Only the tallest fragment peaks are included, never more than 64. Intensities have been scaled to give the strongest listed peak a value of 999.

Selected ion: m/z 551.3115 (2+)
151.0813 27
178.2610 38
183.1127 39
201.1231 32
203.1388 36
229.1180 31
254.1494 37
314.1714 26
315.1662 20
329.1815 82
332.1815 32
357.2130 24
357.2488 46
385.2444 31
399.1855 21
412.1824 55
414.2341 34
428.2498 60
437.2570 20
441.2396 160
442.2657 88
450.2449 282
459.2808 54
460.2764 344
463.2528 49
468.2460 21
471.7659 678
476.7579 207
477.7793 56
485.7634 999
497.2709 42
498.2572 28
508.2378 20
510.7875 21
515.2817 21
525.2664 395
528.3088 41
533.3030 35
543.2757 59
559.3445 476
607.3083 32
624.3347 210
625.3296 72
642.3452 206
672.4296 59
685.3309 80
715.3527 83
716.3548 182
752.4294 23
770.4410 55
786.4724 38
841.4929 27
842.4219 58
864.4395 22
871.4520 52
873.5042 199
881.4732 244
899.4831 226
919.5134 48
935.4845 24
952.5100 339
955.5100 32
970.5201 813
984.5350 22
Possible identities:
  EVSNIVKEAI 0.99
Mods: none
Calculated mass: 1100.6077 Da
Mass error: +0.6 ppm
Backbone bonds with an ion: 8 of 9
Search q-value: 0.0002
From protein: Dynein light chain Tctex-type 1 (DYNLT1, P63172)
Taxon: Homo sapiens
Neutral mass: 1100.608 Da
Ion assignments: 201.1231 is a2, 203.1388 is y2, 229.1180 is b2, 314.1714 is y3-H2O, 315.1662 is internal-SNI, 329.1815 is internal-KEA, 332.1815 is y3, 357.2130 is internal-VKE, 412.1824 is b4-H2O, 414.2341 is internal-VSNI, 428.2498 is y8-H2O²⁺, 437.2570 is y8²⁺, 441.2396 is b8-H2O²⁺, 442.2657 is y4-H2O, 450.2449 is b8²⁺, 460.2764 is y4, 476.7579 is b9-H2O²⁺, 477.7793 is y9-H2O²⁺, 485.7634 is b9²⁺, 515.2817 is a5, 525.2664 is b5-H2O, 543.2757 is b5, 559.3445 is y5, 624.3347 is b6-H2O, 642.3452 is b6, 672.4296 is y6, 752.4294 is b7-H2O, 770.4410 is b7, 786.4724 is y7, 873.5042 is y8, 881.4732 is b8-H2O, 899.4831 is b8, 952.5100 is b9-H2O, 970.5201 is b9

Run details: The sample originates from Homo sapiens. The sample: material: brain tumor tissue; clinical group: medulloblastoma; extract: HLA class I immunoprecipitation (W6/32). Protease: none. Run on Orbitrap Fusion Lumos, fragmented with CID.